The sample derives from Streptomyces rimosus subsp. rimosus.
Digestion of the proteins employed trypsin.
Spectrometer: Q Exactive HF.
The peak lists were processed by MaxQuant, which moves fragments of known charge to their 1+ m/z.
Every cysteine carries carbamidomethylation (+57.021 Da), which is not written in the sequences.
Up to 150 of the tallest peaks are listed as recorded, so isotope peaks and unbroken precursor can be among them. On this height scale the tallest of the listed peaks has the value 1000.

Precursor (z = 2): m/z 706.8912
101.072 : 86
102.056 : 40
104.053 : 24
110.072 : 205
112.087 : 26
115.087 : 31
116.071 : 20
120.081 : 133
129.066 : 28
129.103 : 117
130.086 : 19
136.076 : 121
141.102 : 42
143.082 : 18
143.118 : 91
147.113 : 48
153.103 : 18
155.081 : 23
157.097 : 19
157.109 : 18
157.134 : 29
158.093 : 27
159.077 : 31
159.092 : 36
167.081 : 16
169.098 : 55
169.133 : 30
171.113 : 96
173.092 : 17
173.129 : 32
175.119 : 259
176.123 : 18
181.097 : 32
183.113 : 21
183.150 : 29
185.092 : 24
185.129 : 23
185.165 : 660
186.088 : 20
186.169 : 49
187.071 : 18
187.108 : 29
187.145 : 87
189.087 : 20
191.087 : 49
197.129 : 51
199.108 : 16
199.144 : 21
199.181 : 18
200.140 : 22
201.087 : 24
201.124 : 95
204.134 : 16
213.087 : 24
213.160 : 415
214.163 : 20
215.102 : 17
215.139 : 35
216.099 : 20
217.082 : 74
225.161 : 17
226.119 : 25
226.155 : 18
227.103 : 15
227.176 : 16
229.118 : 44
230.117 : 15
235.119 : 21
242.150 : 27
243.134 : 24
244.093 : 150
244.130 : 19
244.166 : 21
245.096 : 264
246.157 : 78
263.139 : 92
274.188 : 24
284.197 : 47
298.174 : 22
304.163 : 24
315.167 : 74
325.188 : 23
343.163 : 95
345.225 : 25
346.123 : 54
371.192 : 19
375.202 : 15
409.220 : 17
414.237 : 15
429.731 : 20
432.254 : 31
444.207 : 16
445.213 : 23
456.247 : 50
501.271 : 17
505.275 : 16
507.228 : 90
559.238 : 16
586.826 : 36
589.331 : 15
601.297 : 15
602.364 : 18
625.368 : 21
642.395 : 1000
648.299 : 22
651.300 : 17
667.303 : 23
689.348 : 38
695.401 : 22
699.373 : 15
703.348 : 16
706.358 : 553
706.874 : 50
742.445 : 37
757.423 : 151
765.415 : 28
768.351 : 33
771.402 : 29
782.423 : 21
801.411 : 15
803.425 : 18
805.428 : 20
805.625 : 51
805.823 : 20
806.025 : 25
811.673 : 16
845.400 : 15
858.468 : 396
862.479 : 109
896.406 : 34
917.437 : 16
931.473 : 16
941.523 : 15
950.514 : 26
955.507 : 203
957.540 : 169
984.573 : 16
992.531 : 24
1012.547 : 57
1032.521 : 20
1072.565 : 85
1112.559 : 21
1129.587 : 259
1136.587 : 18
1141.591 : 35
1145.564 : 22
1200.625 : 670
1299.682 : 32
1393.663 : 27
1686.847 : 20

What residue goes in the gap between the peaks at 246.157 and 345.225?
For a gap of 99.068, the match is valine (V), with residue mass 99.068.

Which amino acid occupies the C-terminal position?
Arginine (R).

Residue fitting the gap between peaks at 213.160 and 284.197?
A gap of 71.037 fits alanine (A), residue mass 71.037.

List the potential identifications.
IVAGDVTDPLSVAR (prob. 0.99)

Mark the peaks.
ion	m/z
internal-AG-CO	101.072
imm R-NH3	112.087
internal-AG	129.066
internal-VA-CO	143.118
y1-H2O	157.109
y1-NH3	158.093
internal-SV-H2O	169.098
internal-VA	171.113
internal-VT-CO	173.129
y1	175.119
y1 M+1	176.123
internal-VT-H2O	183.113
internal-DP-CO	185.092
a2	185.165
a2 M+1	186.169
internal-SV	187.108
internal-TD-CO	189.087
internal-VT	201.124
internal-DP	213.087
b2	213.160
b2 M+1	214.163
internal-DV	215.102
internal-TD	217.082
internal-AGD	244.093
y2	246.157
b3	284.197
internal-PLS	298.174
internal-VAGD	343.163
y3	345.225
y4	432.254
b5	456.247
y6-NH3	625.368
y6	642.395
y7	757.423
y8	858.468
y9	957.540
y10	1072.565
y11-NH3	1112.559
y11	1129.587
y12	1200.625
y13	1299.682

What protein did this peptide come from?
NmrA-like family protein (SRIMR7_00705, A0ABY3YT51), residues 46 to 59.